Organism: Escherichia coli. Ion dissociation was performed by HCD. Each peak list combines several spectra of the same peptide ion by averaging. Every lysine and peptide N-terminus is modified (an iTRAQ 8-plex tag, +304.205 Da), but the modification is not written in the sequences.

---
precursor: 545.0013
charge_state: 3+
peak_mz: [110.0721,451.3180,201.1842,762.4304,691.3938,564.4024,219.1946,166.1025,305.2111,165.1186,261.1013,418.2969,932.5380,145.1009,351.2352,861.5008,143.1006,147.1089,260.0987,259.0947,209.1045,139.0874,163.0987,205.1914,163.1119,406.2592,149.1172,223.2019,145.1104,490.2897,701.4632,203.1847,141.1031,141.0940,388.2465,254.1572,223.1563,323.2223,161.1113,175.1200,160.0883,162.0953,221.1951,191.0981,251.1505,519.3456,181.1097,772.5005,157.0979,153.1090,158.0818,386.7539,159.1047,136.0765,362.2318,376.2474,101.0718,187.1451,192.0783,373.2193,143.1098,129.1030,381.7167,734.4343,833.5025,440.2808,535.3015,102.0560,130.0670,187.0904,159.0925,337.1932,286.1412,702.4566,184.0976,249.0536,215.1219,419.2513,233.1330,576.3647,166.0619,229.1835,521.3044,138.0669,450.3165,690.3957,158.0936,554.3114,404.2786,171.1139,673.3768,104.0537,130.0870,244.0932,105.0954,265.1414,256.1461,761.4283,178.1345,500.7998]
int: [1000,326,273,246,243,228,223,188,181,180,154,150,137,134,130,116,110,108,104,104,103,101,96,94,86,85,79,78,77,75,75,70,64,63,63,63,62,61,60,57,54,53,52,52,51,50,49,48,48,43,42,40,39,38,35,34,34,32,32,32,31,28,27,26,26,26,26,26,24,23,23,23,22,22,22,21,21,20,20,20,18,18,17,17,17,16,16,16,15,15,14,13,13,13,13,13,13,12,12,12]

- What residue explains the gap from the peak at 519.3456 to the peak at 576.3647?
  The observed gap, 57.0191, agrees with the residue mass of glycine (G), 57.0215.

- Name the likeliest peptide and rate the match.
  TIGDAVAHLK - 0.99

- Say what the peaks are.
  110.0721 (Imm-H), 244.0932 (internal GDA), 286.1412 (internal IGD), 305.2111 (intact tag), 351.2352 (y3++), 386.7539 (y4++), 406.2592 (b1+), 451.3180 (y1+), 519.3456 (b2+), 535.3015 (b8++), 564.4024 (y2+), 576.3647 (b3+), 673.3768 (b4-H2O+), 691.3938 (b4+), 701.4632 (y3+), 702.4566 (y3+ isotope), 734.4343 (a5+), 762.4304 (b5+), 772.5005 (y4+), 833.5025 (a6+), 861.5008 (b6+), 932.5380 (b7+)